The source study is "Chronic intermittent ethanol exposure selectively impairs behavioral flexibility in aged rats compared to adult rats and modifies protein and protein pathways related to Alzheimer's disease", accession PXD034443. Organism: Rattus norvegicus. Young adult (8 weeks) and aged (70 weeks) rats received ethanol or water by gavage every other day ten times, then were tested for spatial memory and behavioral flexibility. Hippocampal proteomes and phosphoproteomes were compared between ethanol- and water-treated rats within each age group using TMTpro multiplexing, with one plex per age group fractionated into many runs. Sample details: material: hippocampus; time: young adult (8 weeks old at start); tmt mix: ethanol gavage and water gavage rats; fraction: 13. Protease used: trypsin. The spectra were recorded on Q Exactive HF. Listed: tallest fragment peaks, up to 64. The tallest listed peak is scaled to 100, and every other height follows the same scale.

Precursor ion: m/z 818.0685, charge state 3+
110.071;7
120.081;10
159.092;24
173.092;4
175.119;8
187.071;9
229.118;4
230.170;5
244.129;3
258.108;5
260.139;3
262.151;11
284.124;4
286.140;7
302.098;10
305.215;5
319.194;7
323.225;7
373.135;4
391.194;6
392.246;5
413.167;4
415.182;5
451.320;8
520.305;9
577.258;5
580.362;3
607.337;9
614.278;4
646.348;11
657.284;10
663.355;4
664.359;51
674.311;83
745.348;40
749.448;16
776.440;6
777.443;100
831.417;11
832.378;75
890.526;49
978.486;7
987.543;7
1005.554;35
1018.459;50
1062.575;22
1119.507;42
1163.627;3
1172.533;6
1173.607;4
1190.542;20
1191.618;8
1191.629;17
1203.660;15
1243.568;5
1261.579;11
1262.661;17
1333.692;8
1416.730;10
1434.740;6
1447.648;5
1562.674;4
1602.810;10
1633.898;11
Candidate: [TMTpro]-SQSGILDGEAATWSAPGEESR (secure, 99%)
Elemental formula: C97[13C]7H163N27[15N]2O39 | Monoisotopic mass: 2451.1839 Da | Precursor error: -0.1 ppm | Backbone bonds with an ion: 19 of 20 | Protein match: Tuberin (Tsc2, P49816)
Peaks accounted for: 777.443 is b5, 674.311 is y6, 832.378 is y8, 664.359 is b4, 1018.459 is y9, 890.526 is b6, 1119.507 is y10, 745.348 is y7, 1005.554 is b7, 159.092 is immonium W, 1062.575 is b8, 1190.542 is y11, 1262.661 is b10, 749.448 is a5, 262.151 is y2, 646.348 is b4-H2O, 1261.579 is y12, 1602.810 is b13-H2O, 657.284 is y6-NH3, 302.098 is internal DGE, 1416.730 is b12-H2O, 607.337 is b3, 520.305 is b2, 187.071 is internal GE, 1191.618 is b9, 1333.692 is b11, 175.119 is y1, 987.543 is b7-H2O, 286.140 is internal LDG, 1434.740 is b12, 391.194 is y3, 1172.533 is y11-H2O, 305.215 is whole tag, 258.108 is internal GEA, 392.246 is b1, 577.258 is y5, 415.182 is internal LDGE, 1447.648 is y14, 1243.568 is y12-H2O, 229.118 is internal LD, 413.167 is internal PGEE, 1173.607 is b9-H2O, 1562.674 is y15, 373.135 is internal DGEA, 284.124 is internal PGE, 173.092 is internal AT, 1163.627 is a9, 244.129 is internal AAT